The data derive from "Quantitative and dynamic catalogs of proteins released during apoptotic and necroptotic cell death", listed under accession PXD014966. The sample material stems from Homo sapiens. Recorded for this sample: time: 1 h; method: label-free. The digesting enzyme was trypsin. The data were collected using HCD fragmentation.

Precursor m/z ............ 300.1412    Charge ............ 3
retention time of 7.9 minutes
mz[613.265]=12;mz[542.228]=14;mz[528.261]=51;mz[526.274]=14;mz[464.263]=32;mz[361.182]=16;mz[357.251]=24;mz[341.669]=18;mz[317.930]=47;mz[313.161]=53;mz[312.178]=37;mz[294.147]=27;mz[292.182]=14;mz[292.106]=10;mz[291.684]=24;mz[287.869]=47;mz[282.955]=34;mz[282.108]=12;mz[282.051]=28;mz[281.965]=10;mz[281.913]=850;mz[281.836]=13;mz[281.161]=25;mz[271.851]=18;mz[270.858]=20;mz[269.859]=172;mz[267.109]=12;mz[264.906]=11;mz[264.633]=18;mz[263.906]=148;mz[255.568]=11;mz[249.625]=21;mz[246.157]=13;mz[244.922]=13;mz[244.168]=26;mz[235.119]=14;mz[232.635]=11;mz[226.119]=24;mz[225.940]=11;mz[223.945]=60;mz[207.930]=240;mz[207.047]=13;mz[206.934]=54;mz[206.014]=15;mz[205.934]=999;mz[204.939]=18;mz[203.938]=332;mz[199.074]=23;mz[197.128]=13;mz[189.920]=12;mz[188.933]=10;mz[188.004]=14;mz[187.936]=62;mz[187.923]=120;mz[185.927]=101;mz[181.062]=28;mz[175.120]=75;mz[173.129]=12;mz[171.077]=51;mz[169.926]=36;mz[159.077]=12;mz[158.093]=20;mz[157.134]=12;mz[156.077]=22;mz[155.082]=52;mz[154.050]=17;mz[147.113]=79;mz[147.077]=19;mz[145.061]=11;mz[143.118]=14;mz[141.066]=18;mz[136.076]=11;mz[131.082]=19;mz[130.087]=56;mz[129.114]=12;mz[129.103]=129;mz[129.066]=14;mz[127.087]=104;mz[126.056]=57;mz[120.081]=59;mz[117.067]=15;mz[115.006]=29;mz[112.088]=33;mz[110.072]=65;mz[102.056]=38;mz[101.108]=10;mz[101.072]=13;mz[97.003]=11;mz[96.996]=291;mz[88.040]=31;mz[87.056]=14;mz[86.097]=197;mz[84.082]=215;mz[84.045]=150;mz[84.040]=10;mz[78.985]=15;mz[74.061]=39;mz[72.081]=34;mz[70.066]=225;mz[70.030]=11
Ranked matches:
1) ESGPPHM[Oxidation]K - fairly high
Monoisotopic mass: 897.4015 Da
Error: +0.4 ppm
Matched intensity: 20%
Annotation: 147.113 y1; 74.061 y1^2+; 294.147 y2; 528.261 y4; 264.633 y4^2+; 313.161 y5^2+; 341.669 y6^2+; 129.103 y1-H2O; 130.087 y1-NH3; 464.263 y4-CH4SO; 232.635 y4-CH4SO^2+; 281.161 y5-CH4SO^2+; 199.074 b2-H2O; 102.056 a1; 70.066 immonium P; 84.045 immonium E-H2O; 84.082 immonium K-NH3; 101.108 immonium K; 110.072 immonium H